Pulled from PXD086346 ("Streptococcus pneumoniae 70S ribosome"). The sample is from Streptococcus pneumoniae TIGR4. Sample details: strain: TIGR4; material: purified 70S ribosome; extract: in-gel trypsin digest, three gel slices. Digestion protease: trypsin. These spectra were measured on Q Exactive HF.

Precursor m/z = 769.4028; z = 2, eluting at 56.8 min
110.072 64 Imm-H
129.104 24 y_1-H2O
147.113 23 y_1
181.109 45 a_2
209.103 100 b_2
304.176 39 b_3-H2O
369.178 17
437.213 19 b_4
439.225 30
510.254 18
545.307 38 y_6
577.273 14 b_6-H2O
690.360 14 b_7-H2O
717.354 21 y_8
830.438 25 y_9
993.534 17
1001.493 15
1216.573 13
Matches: {"HALDASILGDAGQAAK": "fairly confident, 90%"}
Mods: none
Theoretical neutral mass: 1536.7896 Da
Intensity explained: 79%
Cleavages seen: 6 of 15
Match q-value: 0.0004
Source protein: Pyruvate oxidase (spxB, Q54970)
Protein positions: 310-325
Neutral mass: 1536.791 Da
Residues the ladder does not order: H1-A2, L3-D4, A5-I7, G9-D10, A11-A15